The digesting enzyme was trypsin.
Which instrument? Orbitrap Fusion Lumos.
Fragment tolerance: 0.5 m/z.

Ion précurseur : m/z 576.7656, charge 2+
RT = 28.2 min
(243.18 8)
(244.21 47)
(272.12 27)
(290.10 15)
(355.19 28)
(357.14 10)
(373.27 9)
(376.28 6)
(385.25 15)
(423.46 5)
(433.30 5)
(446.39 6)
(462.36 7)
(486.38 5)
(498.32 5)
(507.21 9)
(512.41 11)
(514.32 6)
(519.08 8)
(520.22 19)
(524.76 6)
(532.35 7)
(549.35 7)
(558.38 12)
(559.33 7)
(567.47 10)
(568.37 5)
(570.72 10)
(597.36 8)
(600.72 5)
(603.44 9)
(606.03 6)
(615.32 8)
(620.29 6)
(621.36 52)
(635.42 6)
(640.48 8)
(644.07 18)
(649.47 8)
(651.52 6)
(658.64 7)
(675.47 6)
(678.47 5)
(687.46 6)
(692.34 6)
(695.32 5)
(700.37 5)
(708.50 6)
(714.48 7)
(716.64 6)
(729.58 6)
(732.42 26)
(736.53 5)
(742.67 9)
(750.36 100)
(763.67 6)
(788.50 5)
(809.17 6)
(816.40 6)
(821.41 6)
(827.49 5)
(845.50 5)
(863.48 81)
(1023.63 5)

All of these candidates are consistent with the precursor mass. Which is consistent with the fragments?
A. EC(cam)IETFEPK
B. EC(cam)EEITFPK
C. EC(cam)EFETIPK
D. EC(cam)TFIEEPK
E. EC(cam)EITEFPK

It is A, EC(cam)IETFEPK. b and y ions with a match: 10 for A, 5 for B, 7 for C, 8 for D and 8 for E.

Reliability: 99%
Peaks accounted for: 244.21 [y2], 272.12 [b2-H2O], 290.10 [b2], 355.19 [y3-H2O], 373.27 [y3], 385.25 [b3-H2O], 512.41 [y8++], 520.22 [y4], 532.35 [b4], 615.32 [b5-H2O], 621.36 [y5], 732.42 [y6-H2O], 750.36 [y6], 845.50 [y7-H2O], 863.48 [y7], 1023.63 [y8]